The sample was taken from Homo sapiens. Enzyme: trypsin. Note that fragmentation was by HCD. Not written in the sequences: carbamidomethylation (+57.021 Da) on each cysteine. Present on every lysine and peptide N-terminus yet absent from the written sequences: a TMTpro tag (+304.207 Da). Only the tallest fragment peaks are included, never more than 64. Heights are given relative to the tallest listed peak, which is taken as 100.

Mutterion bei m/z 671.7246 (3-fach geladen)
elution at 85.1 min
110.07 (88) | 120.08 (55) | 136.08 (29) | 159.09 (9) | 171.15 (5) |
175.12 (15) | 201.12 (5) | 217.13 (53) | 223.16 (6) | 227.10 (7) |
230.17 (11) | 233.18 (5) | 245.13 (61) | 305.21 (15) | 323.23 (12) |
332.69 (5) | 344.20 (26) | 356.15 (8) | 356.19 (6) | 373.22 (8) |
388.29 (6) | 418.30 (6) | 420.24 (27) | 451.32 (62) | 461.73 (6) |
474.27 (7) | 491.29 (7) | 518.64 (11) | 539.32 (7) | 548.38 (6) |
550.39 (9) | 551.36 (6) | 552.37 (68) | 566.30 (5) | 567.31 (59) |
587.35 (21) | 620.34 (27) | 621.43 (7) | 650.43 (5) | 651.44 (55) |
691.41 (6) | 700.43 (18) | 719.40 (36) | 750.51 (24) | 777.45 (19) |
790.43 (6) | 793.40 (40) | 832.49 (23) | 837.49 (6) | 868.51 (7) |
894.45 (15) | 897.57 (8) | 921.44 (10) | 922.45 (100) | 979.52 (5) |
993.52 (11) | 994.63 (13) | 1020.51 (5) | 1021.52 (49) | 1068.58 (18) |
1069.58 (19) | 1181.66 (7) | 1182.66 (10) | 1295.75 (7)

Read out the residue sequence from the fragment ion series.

A neutral mass of 2012.152 Da follows from the precursor at m/z 671.7246 with charge 3+.

Take water plus a proton (19.018) as the start and read the y series from the C-terminus:
y1 175.12: +156.10 = R
y3 373.22: +198.10 = maybe P + T; order not shown
y4 474.27: +101.05 = T
y5 587.35: +113.08 = L/I
y6 700.43: +113.08 = L/I
y7 837.49: +137.06 = H
y 1068.58: +231.09 = a stretch that the mass alone does not identify
y 1181.66: +113.08 = L/I
Final y -> MH+: 831.50 = a stretch that the mass alone does not identify

b series, reading in from the N-terminus, initial value a proton (1.007):
b1 491.29: +490.28 = W with the terminal +304.21
b2 620.34: +129.05 = E
b3 719.40: +99.06 = V
b4 832.49: +113.09 = L/I

Sequence with mass gaps: WEVLL<gap 231.09>HLLT<gap 198.10>R. L = Leu or Ile.

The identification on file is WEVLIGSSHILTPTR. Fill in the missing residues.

GSS accounts for the 231.09 gap (calc. 231.086).
PT accounts for the 198.10 gap (calc. 198.100).
The whole peptide comes to 2012.138 Da, against 2012.152 measured.

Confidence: highly likely, 90%
Matched peaks: {"110.07": "imm. H", "719.40": "b3", "620.34": "b2", "832.49": "b4", "587.35": "y5", "1069.58": "y10 isotope", "700.43": "y6", "1068.58": "y10", "305.21": "intact tag", "175.12": "y1", "1182.66": "y11 isotope", "159.09": "imm. W", "373.22": "y3", "1181.66": "y11", "491.29": "b1", "474.27": "y4", "837.49": "y7", "356.19": "y3-NH3", "691.41": "a3"}